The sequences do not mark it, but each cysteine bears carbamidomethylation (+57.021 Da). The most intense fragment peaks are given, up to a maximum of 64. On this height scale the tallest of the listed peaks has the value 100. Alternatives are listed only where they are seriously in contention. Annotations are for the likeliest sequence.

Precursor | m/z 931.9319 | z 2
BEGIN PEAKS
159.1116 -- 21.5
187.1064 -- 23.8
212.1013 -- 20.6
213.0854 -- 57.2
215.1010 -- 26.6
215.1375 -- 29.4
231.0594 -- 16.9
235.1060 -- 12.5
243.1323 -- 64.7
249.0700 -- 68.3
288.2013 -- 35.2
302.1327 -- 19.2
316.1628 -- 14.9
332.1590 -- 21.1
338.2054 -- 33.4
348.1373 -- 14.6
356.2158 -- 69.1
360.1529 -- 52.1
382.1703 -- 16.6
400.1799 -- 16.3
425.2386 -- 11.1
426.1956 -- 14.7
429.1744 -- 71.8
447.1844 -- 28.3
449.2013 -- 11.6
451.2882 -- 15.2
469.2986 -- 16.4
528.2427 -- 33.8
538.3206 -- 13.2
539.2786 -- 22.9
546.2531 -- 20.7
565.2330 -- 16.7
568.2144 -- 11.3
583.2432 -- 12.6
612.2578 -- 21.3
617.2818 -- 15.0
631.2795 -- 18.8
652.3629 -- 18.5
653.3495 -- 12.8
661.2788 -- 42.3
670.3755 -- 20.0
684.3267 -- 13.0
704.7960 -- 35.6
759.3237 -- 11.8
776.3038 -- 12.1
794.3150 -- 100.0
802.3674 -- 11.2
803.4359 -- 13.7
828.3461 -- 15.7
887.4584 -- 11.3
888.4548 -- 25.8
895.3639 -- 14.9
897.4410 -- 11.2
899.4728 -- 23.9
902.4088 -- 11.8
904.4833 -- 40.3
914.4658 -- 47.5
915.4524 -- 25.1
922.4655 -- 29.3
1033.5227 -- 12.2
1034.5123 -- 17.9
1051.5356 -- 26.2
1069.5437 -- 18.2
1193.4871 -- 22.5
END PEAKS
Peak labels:
249.0700  y2 +DD
348.1373  y3 +V
794.3150  y7
895.3639  y8 +T
1193.4871  y11 +PNS
243.1323  b2 +EL
356.2158  b3 +L
469.2986  b4 +L
670.3755  b6 +SN
1069.5437  b10
231.0594  y2-H2O
776.3038  y7-H2O
338.2054  b3-H2O
451.2882  b4-H2O
538.3206  b5-H2O
652.3629  b6-H2O
653.3495  b6-NH3
1051.5356  b10-H2O
215.1375  a2
302.1327  int. SVD
360.1529  int. PDF
400.1799  int. PNST
447.1844  int. PDFS
449.2013  int. DFSV
546.2531  int. PDFSV
612.2578  int. PNSTPD
661.2788  int. PDFSVD
What it could be:
* ELLLSNPNSTPDFSVDD (confidence 0.99)
Mods: none
Molecular formula: C80H123N19O32
Theoretical neutral mass: 1861.8582 Da
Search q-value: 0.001
Neutral mass: 1861.849 Da

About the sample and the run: Digest: trypsin. Acquisition: HCD on Orbitrap Fusion Lumos.